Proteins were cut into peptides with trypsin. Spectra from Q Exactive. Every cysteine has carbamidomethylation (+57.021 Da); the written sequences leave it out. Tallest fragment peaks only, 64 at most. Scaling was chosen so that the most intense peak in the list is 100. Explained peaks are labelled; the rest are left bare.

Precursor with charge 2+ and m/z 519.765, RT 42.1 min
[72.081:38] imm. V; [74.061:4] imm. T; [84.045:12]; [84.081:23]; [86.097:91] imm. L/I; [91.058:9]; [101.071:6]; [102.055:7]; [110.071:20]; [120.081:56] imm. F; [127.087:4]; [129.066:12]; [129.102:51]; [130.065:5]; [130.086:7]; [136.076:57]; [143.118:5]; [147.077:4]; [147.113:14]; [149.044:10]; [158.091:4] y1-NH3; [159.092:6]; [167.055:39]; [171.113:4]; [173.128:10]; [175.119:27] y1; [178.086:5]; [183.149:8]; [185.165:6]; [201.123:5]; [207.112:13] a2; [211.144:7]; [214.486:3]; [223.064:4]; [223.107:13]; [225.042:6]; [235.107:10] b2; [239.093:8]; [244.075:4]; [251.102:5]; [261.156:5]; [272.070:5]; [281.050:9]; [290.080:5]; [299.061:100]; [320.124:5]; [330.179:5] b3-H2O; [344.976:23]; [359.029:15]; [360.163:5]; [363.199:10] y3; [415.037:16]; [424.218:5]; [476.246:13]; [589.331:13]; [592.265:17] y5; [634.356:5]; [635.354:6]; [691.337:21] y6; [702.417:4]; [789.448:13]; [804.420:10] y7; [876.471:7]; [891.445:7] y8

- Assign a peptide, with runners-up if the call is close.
  FSIVNDTSR (99%)

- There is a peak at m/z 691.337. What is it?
  The peak at m/z 691.337 is the ion y6, which here means the last 6 residues (VNDTSR), charge 1+.

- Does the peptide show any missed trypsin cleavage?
  No, none.

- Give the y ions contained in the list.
  y1, y3, y5, y6, y7 and y8.

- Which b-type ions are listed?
  b2.